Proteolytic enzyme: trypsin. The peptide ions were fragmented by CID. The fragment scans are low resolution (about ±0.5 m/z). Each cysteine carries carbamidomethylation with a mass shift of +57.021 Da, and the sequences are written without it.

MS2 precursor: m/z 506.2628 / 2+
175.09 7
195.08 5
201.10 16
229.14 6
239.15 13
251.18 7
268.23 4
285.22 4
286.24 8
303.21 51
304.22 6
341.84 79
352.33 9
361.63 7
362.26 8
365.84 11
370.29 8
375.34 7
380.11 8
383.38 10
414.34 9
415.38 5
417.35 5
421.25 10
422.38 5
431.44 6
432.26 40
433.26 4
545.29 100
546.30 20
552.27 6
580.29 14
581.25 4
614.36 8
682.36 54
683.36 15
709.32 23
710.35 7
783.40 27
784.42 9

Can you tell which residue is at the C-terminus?
The residue is arginine (R).

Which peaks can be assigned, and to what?
175.09 y1 | 201.10 a2 | 229.14 b2 | 285.22 y2-H2O | 286.24 y2-NH3 | 303.21 y2 | 341.84 y5++ | 383.38 y6-H2O++ | 432.26 y3 | 433.26 y3 isotope | 545.29 y4 | 546.30 y4 isotope | 552.27 a5 | 580.29 b5 | 581.25 b5 isotope | 682.36 y5 | 683.36 y5 isotope | 709.32 b6 | 710.35 b6 isotope | 783.40 y6 | 784.42 y6 isotope

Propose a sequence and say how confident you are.
1) DLTHLEQR, probability 99%

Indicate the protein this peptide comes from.
GDP-mannose pyrophosphatase (nudF, Q6MIH8, Bdellovibrio bacteriovorus), residues 128 to 135.

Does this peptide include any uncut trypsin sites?
No, none.